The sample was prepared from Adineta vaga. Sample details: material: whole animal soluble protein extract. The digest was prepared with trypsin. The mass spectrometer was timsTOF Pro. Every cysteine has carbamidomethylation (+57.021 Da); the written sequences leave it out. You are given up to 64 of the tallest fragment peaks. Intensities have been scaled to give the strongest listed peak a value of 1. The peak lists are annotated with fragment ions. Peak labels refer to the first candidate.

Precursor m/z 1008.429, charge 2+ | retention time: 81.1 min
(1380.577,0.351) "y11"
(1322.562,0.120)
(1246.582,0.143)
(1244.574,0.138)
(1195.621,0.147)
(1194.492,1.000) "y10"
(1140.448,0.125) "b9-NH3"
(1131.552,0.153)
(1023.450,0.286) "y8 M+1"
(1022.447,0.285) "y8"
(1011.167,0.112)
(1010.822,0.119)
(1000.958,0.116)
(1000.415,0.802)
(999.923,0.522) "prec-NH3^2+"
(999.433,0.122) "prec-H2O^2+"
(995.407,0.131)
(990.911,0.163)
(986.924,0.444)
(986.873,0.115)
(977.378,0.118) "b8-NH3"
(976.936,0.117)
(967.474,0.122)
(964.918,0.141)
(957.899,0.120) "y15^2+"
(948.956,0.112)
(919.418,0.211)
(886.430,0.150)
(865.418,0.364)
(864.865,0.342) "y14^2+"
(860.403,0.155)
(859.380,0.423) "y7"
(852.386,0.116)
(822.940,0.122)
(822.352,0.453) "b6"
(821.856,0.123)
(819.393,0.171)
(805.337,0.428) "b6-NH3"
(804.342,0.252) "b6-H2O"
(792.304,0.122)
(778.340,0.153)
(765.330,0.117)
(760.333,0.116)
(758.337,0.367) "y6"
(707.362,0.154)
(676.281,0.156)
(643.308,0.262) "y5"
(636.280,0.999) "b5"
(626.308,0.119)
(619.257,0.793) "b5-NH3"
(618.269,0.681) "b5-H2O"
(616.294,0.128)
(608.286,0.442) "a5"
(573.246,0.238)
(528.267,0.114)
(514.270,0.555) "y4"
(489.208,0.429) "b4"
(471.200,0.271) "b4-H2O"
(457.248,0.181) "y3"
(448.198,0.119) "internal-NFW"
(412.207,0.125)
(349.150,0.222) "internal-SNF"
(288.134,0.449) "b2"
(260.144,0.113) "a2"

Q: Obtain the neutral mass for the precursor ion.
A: 2014.843 Da, obtained as 2 × (m/z − 1.00728).

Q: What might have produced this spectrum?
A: TWSNFWGDYTDEGFYK (99%)

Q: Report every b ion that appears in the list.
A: b2, b4, b5 and b6.

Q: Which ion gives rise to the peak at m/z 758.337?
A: m/z 758.337: y6, the last 6 residues (DEGFYK), charge 1+.

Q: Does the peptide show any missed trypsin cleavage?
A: None present.

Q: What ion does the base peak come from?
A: What appears at m/z 1194.492 is y10, namely the last 10 residues (GDYTDEGFYK), charge 1+.